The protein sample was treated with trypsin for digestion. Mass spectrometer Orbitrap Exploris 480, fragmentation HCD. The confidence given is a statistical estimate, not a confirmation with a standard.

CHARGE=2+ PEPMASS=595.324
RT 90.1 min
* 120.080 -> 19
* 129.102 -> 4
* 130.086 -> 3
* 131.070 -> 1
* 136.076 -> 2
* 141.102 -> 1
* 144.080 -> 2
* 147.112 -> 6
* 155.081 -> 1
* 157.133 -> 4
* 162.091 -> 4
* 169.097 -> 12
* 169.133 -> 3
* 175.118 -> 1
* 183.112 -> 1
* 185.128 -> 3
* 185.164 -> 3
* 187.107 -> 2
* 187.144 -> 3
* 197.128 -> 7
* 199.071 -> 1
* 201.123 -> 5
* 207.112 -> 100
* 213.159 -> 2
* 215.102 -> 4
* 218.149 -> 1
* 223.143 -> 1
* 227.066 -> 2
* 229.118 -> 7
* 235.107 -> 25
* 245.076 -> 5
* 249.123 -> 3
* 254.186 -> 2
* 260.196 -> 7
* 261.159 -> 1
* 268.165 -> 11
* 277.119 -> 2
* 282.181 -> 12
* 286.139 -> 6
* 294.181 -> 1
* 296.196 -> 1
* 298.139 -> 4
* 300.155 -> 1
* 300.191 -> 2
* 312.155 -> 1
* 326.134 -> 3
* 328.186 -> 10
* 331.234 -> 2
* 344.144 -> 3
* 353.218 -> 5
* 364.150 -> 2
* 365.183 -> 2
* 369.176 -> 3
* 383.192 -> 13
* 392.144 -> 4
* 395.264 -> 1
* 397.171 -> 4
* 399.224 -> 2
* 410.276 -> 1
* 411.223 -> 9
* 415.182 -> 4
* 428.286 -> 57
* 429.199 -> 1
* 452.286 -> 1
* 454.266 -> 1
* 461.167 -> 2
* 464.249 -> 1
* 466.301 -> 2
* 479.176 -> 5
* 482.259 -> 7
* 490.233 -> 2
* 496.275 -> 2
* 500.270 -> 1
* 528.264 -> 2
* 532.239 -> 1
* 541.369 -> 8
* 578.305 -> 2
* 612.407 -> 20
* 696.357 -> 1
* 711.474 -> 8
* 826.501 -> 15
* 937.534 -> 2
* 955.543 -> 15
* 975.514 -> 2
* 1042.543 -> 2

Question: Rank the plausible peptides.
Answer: SFEDVALPAIK
Assignment confidence: 99%
Could also be: n/a

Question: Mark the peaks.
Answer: Imm-F at 120.08; y1-H2O+ at 129.10; y1-NH3+ at 130.09; int. PA-CO at 141.10; y1+ at 147.11; int. AL-CO at 157.13; int. PA at 169.10; int. AL at 185.13; int. DV-CO at 187.11; a2+ at 207.11; int. DV at 215.10; int. ED-H2O at 227.07; b2+ at 235.11; int. ED at 245.08; int. FE-CO at 249.12; y2+ at 260.20; int. FE at 277.12; int. ALP at 282.18; int. DVA at 286.14; int. EDV-H2O at 326.13; y3+ at 331.23; int. EDV at 344.14; int. ALPA at 353.22; b3+ at 364.15; int. FED at 392.14; int. LPAI at 395.26; int. DVAL at 399.22; y4-H2O+ at 410.28; int. EDVA at 415.18; y4+ at 428.29; b4-H2O+ at 461.17; b4+ at 479.18; y5+ at 541.37; y6+ at 612.41; y7+ at 711.47; y8+ at 826.50; y9-H2O+ at 937.53; y9+ at 955.54

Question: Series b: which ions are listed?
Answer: b2, b3 and b4.

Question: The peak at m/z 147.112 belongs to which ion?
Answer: The peak at m/z 147.112 is the ion y1+, which here means the last residue (K), charge 1+.

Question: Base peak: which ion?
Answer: The signal at m/z 207.112 corresponds to a2+, namely the first 2 residues (SF), charge 1+, minus CO.